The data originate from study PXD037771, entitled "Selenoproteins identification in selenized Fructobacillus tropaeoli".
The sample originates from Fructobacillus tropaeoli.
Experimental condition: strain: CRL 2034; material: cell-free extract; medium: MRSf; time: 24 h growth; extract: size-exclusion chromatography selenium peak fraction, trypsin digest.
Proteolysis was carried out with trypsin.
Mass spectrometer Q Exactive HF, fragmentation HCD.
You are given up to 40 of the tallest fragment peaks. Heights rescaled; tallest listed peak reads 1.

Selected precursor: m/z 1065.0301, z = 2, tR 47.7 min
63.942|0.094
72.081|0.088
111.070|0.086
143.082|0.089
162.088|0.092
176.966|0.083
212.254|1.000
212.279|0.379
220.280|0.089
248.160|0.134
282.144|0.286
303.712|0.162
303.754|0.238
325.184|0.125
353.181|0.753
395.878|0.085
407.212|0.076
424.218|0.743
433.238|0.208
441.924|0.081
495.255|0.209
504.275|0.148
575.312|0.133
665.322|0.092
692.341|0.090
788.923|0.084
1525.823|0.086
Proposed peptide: [Gln->pyro-Glu]-QAVAAATNTNDITTAQAAGQTK
Match confidence: 0.90
Precursor mass error: +2.8 ppm; Share of listed intensity explained: 52%; Cleavages seen: 8 of 21; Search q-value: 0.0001; Source protein: Exopolysaccharide export protein/domain GumC/Wzc1 (GumC) (R53137_KAKDMLNK_00104, A0ABN9YNG7); Residues: 940-961; Taxon: Fructobacillus tropaeoli; Neutral mass: 2128.046 Da; Order taken from the database: Q1-V3, T7-Q16, G19-Q20, T21-K22
Ions assigned: 353.18 b_4, 424.22 b_5, 282.14 b_3, 495.26 b_6, 433.24 y_4, 504.28 y_5, 248.16 y_2, 575.31 y_6, 325.18 a_4, 692.34 b_8-H2O, 143.08 internal-AA, 72.08 imm(V)